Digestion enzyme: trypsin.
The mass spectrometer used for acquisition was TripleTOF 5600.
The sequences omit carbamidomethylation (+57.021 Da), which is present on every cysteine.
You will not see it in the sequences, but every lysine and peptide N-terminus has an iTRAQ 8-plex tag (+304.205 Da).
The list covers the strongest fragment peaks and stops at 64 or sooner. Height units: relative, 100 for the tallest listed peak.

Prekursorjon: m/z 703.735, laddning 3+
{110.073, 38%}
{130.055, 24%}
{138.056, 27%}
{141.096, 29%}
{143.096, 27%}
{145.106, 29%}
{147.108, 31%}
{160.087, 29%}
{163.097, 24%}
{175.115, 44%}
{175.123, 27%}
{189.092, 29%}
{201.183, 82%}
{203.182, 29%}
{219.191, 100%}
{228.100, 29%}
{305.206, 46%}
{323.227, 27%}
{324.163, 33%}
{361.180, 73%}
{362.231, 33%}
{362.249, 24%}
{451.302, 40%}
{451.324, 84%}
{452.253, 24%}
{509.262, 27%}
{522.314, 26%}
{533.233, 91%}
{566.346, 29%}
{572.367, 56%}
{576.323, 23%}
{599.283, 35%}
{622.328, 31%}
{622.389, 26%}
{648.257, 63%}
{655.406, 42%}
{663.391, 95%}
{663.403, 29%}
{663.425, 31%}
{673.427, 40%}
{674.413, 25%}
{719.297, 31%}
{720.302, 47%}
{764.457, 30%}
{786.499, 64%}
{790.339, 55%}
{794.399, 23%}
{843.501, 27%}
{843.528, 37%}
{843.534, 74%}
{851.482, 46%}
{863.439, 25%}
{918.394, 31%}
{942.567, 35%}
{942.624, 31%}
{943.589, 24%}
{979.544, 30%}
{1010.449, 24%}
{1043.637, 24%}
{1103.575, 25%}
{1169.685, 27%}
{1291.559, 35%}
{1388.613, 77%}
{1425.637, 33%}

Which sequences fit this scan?
GPITIGVTSGASTPDK (firm, 99%)

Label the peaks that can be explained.
362.231 is b1+; 451.324 is y1+; 566.346 is y2+; 572.367 is b3+; 655.406 is b4-H2O+; 663.403 is y3+; 673.427 is b4+; 764.457 is y4+; 786.499 is b5+; 843.528 is b6+; 851.482 is y5+; 979.544 is y7+; 1043.637 is b8+; 1169.685 is b10-H2O+

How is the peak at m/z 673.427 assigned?
m/z: 673.427 | Ion: b4+ | Description: the first 4 residues (GPIT), charge 1+

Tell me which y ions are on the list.
y1, y2, y3, y4, y5 and y7.

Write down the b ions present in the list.
b1, b3, b4, b5, b6 and b8.

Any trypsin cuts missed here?
The peptide contains none.